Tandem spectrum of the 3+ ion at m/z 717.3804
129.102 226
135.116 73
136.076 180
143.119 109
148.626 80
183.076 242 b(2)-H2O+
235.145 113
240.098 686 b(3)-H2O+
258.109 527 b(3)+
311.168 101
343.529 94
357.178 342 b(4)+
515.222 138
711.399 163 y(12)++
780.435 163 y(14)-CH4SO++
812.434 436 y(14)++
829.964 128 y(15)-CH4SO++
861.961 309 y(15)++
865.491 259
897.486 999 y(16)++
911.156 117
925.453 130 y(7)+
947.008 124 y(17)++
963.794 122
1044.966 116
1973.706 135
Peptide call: (ac)-ASGVAVSDGVIKVFNDM(ox)KVR
Probability correct: 90%
Modifications: acetylation on the N-terminus and oxidation on M17 | Theoretical neutral mass: 2149.1201 Da | Matched intensity: 70% | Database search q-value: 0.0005 | Source protein: Cofilin-1 (CFL1, P23528) | Protein positions: 2-21 | Protein's organism: Homo sapiens | Measured neutral mass: 2149.119 Da

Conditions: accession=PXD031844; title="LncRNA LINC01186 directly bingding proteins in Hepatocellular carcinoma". Taxonomy: Homo sapiens. The sample: strain: HepG2; material: cell lysate; extract: RNA pulldown, in-gel tryptic digest. Protein cleavage by trypsin. Acquisition details: instrument Orbitrap Fusion, fragmentation HCD.